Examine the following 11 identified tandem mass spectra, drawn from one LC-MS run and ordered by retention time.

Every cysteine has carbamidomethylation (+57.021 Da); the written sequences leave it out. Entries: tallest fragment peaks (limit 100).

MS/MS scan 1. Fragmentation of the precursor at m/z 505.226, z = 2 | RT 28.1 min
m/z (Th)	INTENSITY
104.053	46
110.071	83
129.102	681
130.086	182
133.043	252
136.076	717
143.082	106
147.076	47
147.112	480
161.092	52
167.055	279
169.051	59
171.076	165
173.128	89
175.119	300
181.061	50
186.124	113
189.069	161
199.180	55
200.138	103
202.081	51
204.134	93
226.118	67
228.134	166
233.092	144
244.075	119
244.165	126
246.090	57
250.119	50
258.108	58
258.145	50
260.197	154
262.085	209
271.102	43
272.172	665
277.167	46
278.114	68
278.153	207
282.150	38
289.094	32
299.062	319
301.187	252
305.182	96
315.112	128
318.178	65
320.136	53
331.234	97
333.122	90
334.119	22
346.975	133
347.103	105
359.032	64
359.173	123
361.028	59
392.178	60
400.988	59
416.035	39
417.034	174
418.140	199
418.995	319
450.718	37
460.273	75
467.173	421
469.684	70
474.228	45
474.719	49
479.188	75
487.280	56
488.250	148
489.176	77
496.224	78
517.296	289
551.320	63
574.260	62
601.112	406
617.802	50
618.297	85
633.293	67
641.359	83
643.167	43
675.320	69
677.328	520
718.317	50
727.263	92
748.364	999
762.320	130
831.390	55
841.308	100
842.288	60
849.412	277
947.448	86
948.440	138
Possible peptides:
1) CTACGEAIK (confidence 0.99)
Explained intensity: 36%
Measured neutral mass: 1008.437 Da
Residues whose order the peaks leave open: none
Matched peaks: y7 = 748.364, y1-H2O = 129.102, y6 = 677.328, y1 = 147.112, y5 = 517.296, y8 = 849.412, a1 = 133.043, b2 = 262.085, internal ACGE = 418.140, y1-NH3 = 130.086, y2 = 260.197, b3-H2O = 315.112, b2-H2O = 244.075, internal CGE = 347.103, y3 = 331.234, b3 = 333.122, p-H2O++ = 496.224, y4 = 460.273, internal GEA = 258.108, internal ACG = 289.094

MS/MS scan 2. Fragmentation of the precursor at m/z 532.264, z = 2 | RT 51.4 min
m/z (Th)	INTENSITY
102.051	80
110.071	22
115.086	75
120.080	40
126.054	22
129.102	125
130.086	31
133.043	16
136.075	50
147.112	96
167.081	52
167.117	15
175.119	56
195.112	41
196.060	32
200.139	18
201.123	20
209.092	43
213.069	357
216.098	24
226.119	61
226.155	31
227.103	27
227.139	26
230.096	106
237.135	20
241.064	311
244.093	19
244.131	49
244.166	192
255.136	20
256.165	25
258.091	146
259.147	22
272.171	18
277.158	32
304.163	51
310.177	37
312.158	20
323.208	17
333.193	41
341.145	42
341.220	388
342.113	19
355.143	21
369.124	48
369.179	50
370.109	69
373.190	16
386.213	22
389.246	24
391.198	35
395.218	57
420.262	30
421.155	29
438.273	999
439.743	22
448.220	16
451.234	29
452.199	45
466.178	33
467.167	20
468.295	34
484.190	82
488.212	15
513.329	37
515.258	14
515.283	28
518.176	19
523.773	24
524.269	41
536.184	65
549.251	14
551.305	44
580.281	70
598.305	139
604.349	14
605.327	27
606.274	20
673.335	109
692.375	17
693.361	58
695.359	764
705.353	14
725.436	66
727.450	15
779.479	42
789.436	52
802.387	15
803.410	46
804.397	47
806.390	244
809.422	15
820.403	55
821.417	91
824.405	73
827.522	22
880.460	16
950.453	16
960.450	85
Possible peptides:
1) DKFPQDWK (confidence 0.90)
Explained intensity: 12%
Measured neutral mass: 1062.513 Da
Residues whose order the peaks leave open: D1-K2, P4-Q5
Matched peaks: b5-H2O = 598.305, y1-H2O = 129.102, y5 = 673.335, y1 = 147.112, b2-H2O = 226.119, y6 = 820.403, b2 = 244.131, y2 = 333.193, immonium F = 120.080, b3 = 391.198, y1-NH3 = 130.086, b2-NH3 = 227.103, b3-H2O = 373.190, y3 = 448.220, y6-H2O = 802.387

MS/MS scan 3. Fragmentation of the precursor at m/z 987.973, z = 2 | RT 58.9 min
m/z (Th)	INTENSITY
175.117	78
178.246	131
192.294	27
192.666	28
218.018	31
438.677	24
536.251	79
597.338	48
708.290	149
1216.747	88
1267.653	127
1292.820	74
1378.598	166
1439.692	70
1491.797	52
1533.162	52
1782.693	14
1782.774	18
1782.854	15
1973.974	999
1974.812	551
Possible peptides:
1) IQAQRPVVEMDGDEMTR (confidence 0.90)
Explained intensity: 25%
Measured neutral mass: 1973.931 Da
Residues whose order the peaks leave open: I1-R5, P6-D11, G12-D13, E14-T16
Matched peaks: y12 = 1378.598, y6 = 708.290, b11 = 1267.653, y4 = 536.251, y1 = 175.117, b13 = 1439.692, b5 = 597.338

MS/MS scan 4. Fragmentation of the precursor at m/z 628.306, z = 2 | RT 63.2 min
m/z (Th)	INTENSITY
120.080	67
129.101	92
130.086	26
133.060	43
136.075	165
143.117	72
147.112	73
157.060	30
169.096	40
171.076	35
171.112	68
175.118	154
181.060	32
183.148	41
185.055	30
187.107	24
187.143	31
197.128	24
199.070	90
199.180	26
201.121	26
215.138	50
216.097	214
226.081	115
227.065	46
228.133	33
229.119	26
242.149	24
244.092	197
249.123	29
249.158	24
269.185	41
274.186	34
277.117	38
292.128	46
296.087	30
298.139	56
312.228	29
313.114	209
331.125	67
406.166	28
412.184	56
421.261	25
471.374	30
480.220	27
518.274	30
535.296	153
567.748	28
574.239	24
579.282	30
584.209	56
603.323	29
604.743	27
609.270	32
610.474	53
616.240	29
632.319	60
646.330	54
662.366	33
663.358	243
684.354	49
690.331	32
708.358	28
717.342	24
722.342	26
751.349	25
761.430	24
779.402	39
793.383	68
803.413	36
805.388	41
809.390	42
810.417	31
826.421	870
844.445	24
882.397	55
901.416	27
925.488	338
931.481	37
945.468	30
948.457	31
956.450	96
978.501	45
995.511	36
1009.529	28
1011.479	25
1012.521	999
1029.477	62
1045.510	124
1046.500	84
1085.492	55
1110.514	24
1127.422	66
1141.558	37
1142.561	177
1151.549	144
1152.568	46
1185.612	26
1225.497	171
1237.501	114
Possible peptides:
1) NESVYQNFVR (confidence 0.99)
Explained intensity: 54%
Measured neutral mass: 1254.597 Da
Residues whose order the peaks leave open: none
Matched peaks: y8 = 1012.521, y6 = 826.421, y7 = 925.488, y5 = 663.358, a2 = 216.097, b3-H2O = 313.114, b2 = 244.092, immonium Y = 136.075, y1 = 175.118, y4 = 535.296, b2-H2O = 226.081, immonium F = 120.080, b3 = 331.125, b4-H2O = 412.184, y5-NH3 = 646.330, internal YQ = 292.128, b2-NH3 = 227.065, y6-NH3 = 809.390, internal SV-H2O = 169.096, y9 = 1141.558, y2 = 274.186, y4-NH3 = 518.274, y3 = 421.261, internal SV = 187.107

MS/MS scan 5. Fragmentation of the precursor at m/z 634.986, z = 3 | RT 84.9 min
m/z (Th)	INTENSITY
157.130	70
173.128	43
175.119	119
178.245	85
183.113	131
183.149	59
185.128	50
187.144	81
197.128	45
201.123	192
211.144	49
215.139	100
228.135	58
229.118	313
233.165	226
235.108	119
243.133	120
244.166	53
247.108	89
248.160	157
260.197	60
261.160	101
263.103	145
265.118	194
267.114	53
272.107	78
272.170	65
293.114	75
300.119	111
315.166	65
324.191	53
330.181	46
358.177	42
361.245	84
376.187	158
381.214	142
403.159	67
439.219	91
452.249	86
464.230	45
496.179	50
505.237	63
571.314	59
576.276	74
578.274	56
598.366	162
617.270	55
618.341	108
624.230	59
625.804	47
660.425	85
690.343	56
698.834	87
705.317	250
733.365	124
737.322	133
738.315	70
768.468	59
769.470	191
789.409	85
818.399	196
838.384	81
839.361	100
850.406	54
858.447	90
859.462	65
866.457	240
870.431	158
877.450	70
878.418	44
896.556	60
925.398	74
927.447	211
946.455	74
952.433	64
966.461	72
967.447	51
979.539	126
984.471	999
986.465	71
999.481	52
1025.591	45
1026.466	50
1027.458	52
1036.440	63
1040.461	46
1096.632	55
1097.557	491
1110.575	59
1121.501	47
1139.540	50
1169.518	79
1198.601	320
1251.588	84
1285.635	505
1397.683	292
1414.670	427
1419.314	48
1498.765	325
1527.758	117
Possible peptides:
1) LDFLESTLGGHDEQLTK (confidence 0.99)
Explained intensity: 35%
Measured neutral mass: 1901.936 Da
Residues whose order the peaks leave open: L1-D2, L4-E5, E13-Q14, T16-K17
Matched peaks: y9 = 984.471, y12 = 1285.635, y10 = 1097.557, y11 = 1198.601, b2 = 229.118, y8 = 927.447, a2 = 201.123, b3 = 376.187, y7 = 870.431, y2 = 248.160, y6 = 733.365, y14 = 1527.758, y5 = 618.341, y3 = 361.245, y9-H2O = 966.461, internal LGG = 228.135, y9-NH3 = 967.447, y8++ = 464.230, b3-H2O = 358.177

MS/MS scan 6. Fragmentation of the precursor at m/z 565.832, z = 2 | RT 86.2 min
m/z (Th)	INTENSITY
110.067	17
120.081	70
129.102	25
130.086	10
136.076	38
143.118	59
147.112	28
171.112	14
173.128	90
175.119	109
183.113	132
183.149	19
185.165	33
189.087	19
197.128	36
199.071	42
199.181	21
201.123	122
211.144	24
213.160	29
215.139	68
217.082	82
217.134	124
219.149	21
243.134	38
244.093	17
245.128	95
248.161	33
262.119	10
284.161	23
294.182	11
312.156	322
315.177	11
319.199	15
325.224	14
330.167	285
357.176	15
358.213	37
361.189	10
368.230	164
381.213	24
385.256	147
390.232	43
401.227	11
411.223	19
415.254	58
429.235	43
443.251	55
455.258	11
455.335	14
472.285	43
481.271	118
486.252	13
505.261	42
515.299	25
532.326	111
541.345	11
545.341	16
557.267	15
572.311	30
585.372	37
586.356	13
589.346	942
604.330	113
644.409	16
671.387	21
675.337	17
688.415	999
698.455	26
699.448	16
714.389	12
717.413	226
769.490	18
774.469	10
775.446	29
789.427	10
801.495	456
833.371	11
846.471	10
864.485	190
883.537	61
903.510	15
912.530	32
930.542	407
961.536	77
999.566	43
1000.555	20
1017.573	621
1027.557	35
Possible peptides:
1) ISEIVGFPLR (confidence 0.99)
Explained intensity: 77%
Measured neutral mass: 1129.649 Da
Residues whose order the peaks leave open: P8-L9
Matched peaks: y6 = 688.415, y5 = 589.346, y9 = 1017.573, y7 = 801.495, y8 = 930.542, b3-H2O = 312.156, b3 = 330.167, y3-NH3 = 368.230, y3 = 385.256, b2-H2O = 183.113, internal FP-CO = 217.134, b2 = 201.123, y4 = 532.326, y1 = 175.119, internal FP = 245.128, a2 = 173.128, internal SE = 217.082, immonium F = 120.081, internal EI-CO = 215.139, a4 = 415.254, b4 = 443.251, internal SEIV = 429.235, y9-H2O = 999.566, internal SE-H2O = 199.071, internal EI = 243.134, internal FPL = 358.213, internal IV-CO = 185.165, y8-H2O = 912.530, internal IV = 213.160, y4-NH3 = 515.299, internal PL = 211.144, y6-NH3 = 671.387, y9-NH3 = 1000.555, internal PL-CO = 183.149, internal SE-CO = 189.087
Likely co-fragmented peptide: GLPFLVDAATK [z=2] - y1 = 147.112, b2 = 171.112, y2 = 248.161, y3 = 319.199, y4 = 390.232, y5 = 505.261, y6 = 604.330, y7 = 717.413, y8 = 864.485, y9 = 961.536

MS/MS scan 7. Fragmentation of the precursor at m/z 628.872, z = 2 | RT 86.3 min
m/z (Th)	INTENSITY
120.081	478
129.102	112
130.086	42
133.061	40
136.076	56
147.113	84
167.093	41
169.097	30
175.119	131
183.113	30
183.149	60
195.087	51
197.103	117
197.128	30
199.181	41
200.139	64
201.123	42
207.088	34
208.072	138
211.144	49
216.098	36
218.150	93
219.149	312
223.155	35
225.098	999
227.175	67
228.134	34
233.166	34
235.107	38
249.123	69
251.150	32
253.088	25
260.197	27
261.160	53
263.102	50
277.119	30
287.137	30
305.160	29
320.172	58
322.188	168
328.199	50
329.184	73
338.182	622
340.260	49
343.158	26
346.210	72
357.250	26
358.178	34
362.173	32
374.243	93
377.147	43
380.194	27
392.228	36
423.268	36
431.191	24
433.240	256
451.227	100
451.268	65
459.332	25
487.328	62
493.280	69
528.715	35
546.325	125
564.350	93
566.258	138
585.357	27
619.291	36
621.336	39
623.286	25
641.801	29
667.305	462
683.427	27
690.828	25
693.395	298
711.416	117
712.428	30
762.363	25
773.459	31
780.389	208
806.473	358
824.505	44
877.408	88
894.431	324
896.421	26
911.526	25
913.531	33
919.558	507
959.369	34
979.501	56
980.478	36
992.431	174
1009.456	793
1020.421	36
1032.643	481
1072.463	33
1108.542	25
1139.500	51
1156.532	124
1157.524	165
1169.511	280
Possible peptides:
1) SHLLLFLSQAK (confidence 0.99)
Explained intensity: 53%
Measured neutral mass: 1255.729 Da
Residues whose order the peaks leave open: none
Matched peaks: b2 = 225.098, b3 = 338.182, y8 = 919.558, y9 = 1032.643, immonium F = 120.081, y7 = 806.473, y6 = 693.395, y4 = 433.240, y5 = 546.325, b6 = 711.416, a2 = 197.103, y1-H2O = 129.102, internal LLF = 374.243, y2 = 218.150, b5 = 564.350, y1 = 147.113, y3-NH3 = 329.184, y3 = 346.210, internal LL = 227.175, b4 = 451.268, y2-H2O = 200.139, internal LLLF = 487.328, b3-H2O = 320.172, internal LF = 261.160, y3-H2O = 328.199, internal LLL = 340.260, b7 = 824.505, y2-NH3 = 201.123, y1-NH3 = 130.086, internal LL-CO = 199.181, a4 = 423.268, internal SQ = 216.098, internal HL-CO = 223.155, b2-H2O = 207.088, internal LF-CO = 233.166, internal HL = 251.150, internal SQA = 287.137, a6 = 683.427, y10++ = 585.357, b8 = 911.526
Likely co-fragmented peptide: VFDNLTDEFR [z=2] - y1 = 175.119, y2 = 322.188, b3 = 362.173, y3 = 451.227, y4 = 566.258, y5 = 667.305, y6 = 780.389, y7 = 894.431, y8 = 1009.456, y9 = 1156.532

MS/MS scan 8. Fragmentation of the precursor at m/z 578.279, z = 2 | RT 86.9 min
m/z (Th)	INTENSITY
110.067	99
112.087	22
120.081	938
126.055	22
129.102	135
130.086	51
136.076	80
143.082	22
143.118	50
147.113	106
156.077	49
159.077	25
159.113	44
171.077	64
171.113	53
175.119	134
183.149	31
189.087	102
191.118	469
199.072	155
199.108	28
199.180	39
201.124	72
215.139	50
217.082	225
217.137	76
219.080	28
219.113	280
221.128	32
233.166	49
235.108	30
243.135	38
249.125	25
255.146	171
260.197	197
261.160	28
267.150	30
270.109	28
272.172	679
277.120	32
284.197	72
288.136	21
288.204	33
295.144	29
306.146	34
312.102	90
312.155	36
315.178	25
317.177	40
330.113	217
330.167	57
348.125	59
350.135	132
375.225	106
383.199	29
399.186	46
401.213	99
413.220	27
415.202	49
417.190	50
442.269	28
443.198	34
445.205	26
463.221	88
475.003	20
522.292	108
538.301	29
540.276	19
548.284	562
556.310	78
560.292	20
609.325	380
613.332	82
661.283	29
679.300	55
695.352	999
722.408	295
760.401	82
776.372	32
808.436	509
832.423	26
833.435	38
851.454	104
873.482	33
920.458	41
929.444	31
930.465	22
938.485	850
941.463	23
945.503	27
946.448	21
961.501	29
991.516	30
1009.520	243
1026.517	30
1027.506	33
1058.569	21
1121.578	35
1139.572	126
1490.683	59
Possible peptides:
1) ESMLFFEPR (confidence 0.99)
Explained intensity: 45%
Measured neutral mass: 1154.543 Da
Residues whose order the peaks leave open: none
Matched peaks: y5 = 695.352, immonium F = 120.081, y2 = 272.172, y4 = 548.284, y6 = 808.436, b2 = 217.082, b3-H2O = 330.113, y2-NH3 = 255.146, b2-H2O = 199.072, y1 = 175.119, a2 = 189.087, y3 = 401.213, b3 = 348.125, internal LF-CO = 233.166, b4-H2O = 443.198, internal FE = 277.120, y8 = 1026.517, internal FF-CO = 267.150, internal FF = 295.144, internal SM = 219.080, internal LF = 261.160, internal FE-CO = 249.125, immonium R-NH3 = 112.087
Likely co-fragmented peptide: FASEISFDLK [z=2] - y1 = 147.113, b2 = 219.113, y2 = 260.197, b3 = 306.146, y3 = 375.225, y4 = 522.292, y5 = 609.325, y6 = 722.408, y7 = 851.454, y8 = 938.485, y9 = 1009.520

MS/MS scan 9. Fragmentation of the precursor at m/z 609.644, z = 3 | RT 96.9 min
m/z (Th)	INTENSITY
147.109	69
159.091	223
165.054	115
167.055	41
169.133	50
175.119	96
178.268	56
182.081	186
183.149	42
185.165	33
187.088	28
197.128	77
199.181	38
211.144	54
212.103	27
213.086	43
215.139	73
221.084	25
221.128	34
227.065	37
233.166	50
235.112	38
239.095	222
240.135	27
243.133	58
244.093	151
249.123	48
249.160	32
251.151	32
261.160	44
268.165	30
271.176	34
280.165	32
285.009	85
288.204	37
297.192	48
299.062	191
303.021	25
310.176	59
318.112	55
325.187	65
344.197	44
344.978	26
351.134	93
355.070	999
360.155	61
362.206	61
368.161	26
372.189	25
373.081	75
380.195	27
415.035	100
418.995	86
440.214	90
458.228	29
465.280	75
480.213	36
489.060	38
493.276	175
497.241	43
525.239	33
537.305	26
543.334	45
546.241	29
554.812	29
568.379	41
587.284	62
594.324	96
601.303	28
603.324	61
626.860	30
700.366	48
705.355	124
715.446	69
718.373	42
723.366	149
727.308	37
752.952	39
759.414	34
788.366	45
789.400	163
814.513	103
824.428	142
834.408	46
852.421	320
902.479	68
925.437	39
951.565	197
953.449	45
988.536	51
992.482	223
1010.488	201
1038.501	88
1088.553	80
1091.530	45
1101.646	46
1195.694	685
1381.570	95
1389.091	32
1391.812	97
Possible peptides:
1) DQLTFLVGTEEGNIYK (confidence 0.99)
Explained intensity: 22%
Measured neutral mass: 1825.910 Da
Residues whose order the peaks leave open: D1-Q2, L3-T4, F5-L6, N13-I14, Y15-K16
Matched peaks: y7 = 852.421, y9-H2O = 992.482, y9 = 1010.488, b2 = 244.093, y6 = 723.366, y6-H2O = 705.355, y5 = 594.324, b4-H2O = 440.214, b5-H2O = 587.284, internal LTF = 362.206, y2 = 310.176, b6-H2O = 700.366, y7-H2O = 834.408, y8 = 953.449, y10-H2O = 1091.530, internal LTF-H2O = 344.197, b6 = 718.373, b2-NH3 = 227.065, b4 = 458.228, y4 = 537.305

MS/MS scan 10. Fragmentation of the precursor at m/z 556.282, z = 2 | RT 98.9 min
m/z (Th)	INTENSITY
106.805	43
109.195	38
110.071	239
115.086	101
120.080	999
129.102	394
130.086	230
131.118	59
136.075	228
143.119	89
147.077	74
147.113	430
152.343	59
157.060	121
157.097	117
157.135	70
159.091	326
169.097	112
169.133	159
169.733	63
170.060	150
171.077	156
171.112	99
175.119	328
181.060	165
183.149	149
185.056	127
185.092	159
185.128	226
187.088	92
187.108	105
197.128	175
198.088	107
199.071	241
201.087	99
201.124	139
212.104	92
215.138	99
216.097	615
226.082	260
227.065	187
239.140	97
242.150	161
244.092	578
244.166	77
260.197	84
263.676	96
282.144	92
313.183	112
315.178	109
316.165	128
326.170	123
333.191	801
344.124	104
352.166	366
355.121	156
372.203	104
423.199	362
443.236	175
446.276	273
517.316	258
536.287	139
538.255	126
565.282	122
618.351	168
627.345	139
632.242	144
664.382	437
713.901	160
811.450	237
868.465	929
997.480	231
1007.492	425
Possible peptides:
1) NEGFFALWK (confidence 0.99)
Explained intensity: 53%
Measured neutral mass: 1110.549 Da
Residues whose order the peaks leave open: N1-E2
Matched peaks: immonium F = 120.080, y7 = 868.465, y2 = 333.191, a2 = 216.097, b2 = 244.092, y5 = 664.382, y1 = 147.113, y1-H2O = 129.102, internal GFF = 352.166, internal GFFA = 423.199, immonium W = 159.091, y3 = 446.276, b2-H2O = 226.082, y4 = 517.316, y6 = 811.450, y1-NH3 = 130.086, internal AL = 185.128, b2-NH3 = 227.065, y2-NH3 = 316.165, internal AL-CO = 157.135

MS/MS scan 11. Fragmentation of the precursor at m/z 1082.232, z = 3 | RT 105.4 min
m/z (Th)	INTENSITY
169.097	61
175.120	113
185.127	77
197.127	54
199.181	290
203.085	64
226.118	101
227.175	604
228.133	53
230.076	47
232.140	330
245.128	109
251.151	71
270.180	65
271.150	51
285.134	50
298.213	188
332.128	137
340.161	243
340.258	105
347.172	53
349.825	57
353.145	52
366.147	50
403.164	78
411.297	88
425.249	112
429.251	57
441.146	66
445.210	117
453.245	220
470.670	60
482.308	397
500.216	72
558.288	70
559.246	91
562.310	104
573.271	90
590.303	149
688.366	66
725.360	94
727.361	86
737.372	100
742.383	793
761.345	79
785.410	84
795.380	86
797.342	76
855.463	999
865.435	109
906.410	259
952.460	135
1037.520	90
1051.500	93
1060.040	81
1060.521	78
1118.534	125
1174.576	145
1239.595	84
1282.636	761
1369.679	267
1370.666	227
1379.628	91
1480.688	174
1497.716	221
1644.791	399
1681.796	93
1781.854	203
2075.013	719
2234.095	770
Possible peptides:
1) ILIAMEAGVIPQNLHFQSPNTDIPALNDGR (confidence 0.90)
Explained intensity: 66%
Measured neutral mass: 3243.674 Da
Residues whose order the peaks leave open: M5-I10, P11-L14, P19-D22, P24-N27
Matched peaks: y8 = 855.463, y7 = 742.383, y20 = 2234.095, y12 = 1282.636, b2 = 227.175, y15 = 1644.791, y2 = 232.140, a2 = 199.181, y13 = 1369.679, internal PQN = 340.161, y14 = 1497.716, internal IPQN = 453.245, y16 = 1781.854, internal LIA = 298.213, y14-NH3 = 1480.688, internal PQNLH = 590.303, internal AME = 332.128, internal IAME = 445.210, y1 = 175.120, b3 = 340.258, internal PQ = 226.118, internal PQNLHF = 737.372, y7-NH3 = 725.360, b4 = 411.297, y19-NH3++ = 1060.521, internal AMEA = 403.164, internal IA = 185.127, internal LH = 251.151, internal GVI = 270.180, internal AM = 203.085, internal PA = 169.097, internal LIAM = 429.251, y3 = 347.172, internal NL = 228.133, internal HF = 285.134, internal ND = 230.076

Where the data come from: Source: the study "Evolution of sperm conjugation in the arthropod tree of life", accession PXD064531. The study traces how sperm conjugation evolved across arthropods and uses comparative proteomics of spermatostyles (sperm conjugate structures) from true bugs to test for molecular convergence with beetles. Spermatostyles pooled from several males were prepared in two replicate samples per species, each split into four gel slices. Recorded for this sample: organism: Cuerna striata; material: spermatostyles (pooled from several males); extract: SDS-PAGE gel slice, in-gel tryptic digest; fraction: gel slice 2. Protein digestion was performed with trypsin. These spectra were measured on Orbitrap Fusion Lumos.